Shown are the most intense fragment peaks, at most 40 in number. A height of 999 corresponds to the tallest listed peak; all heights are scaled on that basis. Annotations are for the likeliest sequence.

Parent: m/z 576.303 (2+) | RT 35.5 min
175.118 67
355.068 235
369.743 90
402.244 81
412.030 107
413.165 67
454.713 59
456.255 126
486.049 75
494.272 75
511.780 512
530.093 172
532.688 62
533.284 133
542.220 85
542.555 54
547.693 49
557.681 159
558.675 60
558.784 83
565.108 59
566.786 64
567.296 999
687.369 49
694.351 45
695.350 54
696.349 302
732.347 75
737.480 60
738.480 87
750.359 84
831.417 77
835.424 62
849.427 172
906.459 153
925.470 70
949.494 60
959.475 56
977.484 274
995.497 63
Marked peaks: 175.118 = y1, 402.244 = y3, 456.255 = b4, 511.780 = y8^2, 533.284 = y4, 567.296 = precursor-H2O^2, 696.349 = y5, 732.347 = b6-H2O, 750.359 = b6, 831.417 = b7-H2O, 835.424 = y6-NH3, 849.427 = b7, 906.459 = y7-NH3, 949.494 = a8, 959.475 = b8-H2O, 977.484 = b8
Candidate: EVARYMVQR
Est. probability: 99%
Chemical formula: C49H82N16O14S; Share of listed intensity explained: 62%; Cleavages seen: 6 of 8; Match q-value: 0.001; Protein: Histone-lysine N-methyltransferase EHMT2 (EHMT2, Q96KQ7); Taxon: Homo sapiens; Measured neutral mass: 1150.591 Da

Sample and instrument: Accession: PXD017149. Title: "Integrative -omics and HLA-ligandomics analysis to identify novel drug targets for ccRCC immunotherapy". Species sampled: Homo sapiens. Conditions of this sample: material: tumor tissue; clinical group: clear cell renal cell carcinoma; extract: HLA class I peptides (W6/32 immunoprecipitation). Keep in mind that nobody digested this sample with a protease before measuring it. These are CID spectra acquired on LTQ Orbitrap.